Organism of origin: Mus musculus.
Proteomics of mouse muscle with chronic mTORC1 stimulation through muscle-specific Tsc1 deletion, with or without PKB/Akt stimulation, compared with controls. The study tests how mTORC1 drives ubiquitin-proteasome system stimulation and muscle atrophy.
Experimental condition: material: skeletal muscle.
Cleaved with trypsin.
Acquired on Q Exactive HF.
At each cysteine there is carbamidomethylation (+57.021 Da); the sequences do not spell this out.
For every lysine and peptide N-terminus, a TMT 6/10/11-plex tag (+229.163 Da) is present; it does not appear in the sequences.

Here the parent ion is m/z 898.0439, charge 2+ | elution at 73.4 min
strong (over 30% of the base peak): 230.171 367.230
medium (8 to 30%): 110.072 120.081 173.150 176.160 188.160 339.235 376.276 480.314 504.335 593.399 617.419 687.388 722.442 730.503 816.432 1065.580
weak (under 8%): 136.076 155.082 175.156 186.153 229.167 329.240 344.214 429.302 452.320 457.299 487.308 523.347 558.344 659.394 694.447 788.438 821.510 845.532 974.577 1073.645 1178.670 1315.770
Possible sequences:
* HLLEVEDLLQK	99%
Modifications: only the fixed ones; Elemental formula: C76[13C]8H141N17[15N]2O23; Precursor mass error: +4.2 ppm; Backbone bonds with an ion: 10 of 10; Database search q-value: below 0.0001; From protein: Spectrin beta chain, erythrocytic (Sptb, P15508); Location: 551-561; Organism: Mus musculus; Residues the ladder does not order: none
Assignments:
y1	376.276
y2	504.335
y3	617.419
y4	730.503
y5	845.532
y6	974.577
y7	1073.645
y9	1315.770
b1	367.230
b2	480.314
b3	593.399
b4	722.442
b5	821.510
b7	1065.580
b8	1178.670
y2-NH3	487.308
a1	339.235
a2	452.320
a4	694.447
imm H	110.072
intact tag	230.171